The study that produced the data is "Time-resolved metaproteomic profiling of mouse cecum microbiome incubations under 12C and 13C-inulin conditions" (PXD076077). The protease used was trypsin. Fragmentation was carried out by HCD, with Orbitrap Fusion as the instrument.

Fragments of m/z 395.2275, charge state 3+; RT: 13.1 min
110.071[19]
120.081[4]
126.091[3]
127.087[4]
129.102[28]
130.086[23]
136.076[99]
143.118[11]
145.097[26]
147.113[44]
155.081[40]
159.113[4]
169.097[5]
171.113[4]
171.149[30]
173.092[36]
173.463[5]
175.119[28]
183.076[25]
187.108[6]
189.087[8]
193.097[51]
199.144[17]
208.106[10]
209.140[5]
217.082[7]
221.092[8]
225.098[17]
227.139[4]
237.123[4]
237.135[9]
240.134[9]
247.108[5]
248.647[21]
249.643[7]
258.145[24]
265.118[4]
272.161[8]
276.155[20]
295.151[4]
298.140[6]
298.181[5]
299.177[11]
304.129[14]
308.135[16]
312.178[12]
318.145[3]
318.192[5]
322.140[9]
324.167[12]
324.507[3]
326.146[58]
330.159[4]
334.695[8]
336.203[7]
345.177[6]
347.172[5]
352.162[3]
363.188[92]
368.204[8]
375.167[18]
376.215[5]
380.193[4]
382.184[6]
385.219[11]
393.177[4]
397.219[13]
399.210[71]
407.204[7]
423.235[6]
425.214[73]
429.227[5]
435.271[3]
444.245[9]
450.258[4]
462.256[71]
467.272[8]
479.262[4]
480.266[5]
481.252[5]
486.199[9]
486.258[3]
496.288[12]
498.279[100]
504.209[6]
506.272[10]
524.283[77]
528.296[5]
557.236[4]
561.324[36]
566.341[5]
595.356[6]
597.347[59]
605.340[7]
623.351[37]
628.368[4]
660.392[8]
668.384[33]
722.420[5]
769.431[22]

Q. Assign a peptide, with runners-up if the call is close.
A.
1. TSHVVVVVSEK (prob. 99%)

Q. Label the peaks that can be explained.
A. 110.071 -> H immonium, 129.102 -> y1-H2O+, 130.086 -> y1-NH3+, 147.113 -> y1+, 159.113 -> int VS-CO, 169.097 -> int VS-H2O, 171.149 -> int VV-CO, 173.092 -> y3-H2O++, 187.108 -> int VS, 189.087 -> b2+, 199.144 -> int VV, 209.140 -> int HV-CO, 217.082 -> int SE, 225.098 -> int SH, 237.135 -> int HV, 258.145 -> y2-H2O+, 272.161 -> y5-H2O++, 276.155 -> y2+, 308.135 -> b3-H2O+, 312.178 -> b6++, 324.167 -> int SHV, 326.146 -> b3+, 336.203 -> int HVV, 345.177 -> y3-H2O+, 363.188 -> y3+, 397.219 -> a4+, 407.204 -> b4-H2O+, 423.235 -> int SHVV, 425.214 -> b4+, 435.271 -> int HVVV, 444.245 -> y4-H2O+, 462.256 -> y4+, 496.288 -> a5+, 506.272 -> b5-H2O+, 524.283 -> b5+, 561.324 -> y5+, 595.356 -> a6+, 605.340 -> b6-H2O+, 623.351 -> b6+, 660.392 -> y6+, 722.420 -> b7+

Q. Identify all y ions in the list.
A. y1, y2, y3, y4, y5 and y6.

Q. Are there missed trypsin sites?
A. It has none.